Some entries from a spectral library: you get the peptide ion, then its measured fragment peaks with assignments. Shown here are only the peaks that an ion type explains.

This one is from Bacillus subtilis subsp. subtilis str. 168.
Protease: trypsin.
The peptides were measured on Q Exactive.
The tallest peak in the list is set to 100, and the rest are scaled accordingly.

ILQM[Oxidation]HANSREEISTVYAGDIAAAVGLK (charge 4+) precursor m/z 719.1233
129.102 → 11 = y1-H2O
130.086 → 6 = y1-NH3
136.076 → 100 = Imm-Y
147.113 → 16 = y1
199.180 → 6 = a2
317.219 → 16 = y3
407.157 → 5 = int. YAGD
416.287 → 10 = y4
487.325 → 12 = y5
558.362 → 28 = y6
629.400 → 57 = y7
710.371 → 5 = b6
742.488 → 10 = y8
763.373 → 5 = b13²⁺
804.894 → 37 = b14-H2O²⁺
805.397 → 42 = b14-H2O²⁺ iso1
857.504 → 7 = y9
914.530 → 45 = y10
985.567 → 18 = y11
1148.629 → 5 = y12
1325.629 → 11 = b11
1507.727 → 8 = b13-H2O
1626.794 → 23 = b14
1697.869 → 6 = a15
1707.846 → 42 = b15-H2O
1725.862 → 23 = b15
1888.925 → 12 = b16
Assignment confidence: 99%